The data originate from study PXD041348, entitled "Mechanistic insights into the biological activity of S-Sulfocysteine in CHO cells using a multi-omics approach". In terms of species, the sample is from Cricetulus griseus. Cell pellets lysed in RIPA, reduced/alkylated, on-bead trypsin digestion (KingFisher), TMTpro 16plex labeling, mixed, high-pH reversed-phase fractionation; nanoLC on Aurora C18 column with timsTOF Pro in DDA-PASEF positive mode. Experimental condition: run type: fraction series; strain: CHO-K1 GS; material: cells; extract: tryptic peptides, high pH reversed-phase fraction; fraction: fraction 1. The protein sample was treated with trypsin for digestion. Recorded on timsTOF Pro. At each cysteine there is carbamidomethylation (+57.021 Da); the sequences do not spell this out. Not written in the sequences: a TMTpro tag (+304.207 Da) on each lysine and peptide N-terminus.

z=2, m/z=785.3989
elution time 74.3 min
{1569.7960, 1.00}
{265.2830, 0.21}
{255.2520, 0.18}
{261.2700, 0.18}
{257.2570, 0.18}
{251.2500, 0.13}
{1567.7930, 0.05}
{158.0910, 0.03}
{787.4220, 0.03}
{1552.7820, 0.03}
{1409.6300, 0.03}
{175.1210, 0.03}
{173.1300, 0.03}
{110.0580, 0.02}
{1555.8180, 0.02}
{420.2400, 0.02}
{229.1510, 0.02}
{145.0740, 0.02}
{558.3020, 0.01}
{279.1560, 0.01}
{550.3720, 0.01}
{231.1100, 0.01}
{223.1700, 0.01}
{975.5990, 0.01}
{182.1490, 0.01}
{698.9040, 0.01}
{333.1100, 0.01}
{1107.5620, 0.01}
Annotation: y1 175.1210; b1 420.2400; y1-NH3 158.0910; precursor 1569.7960
Potential peptides:
1. DSLETESLESR (uncertain)
Precursor neutral mass: 1568.783 Da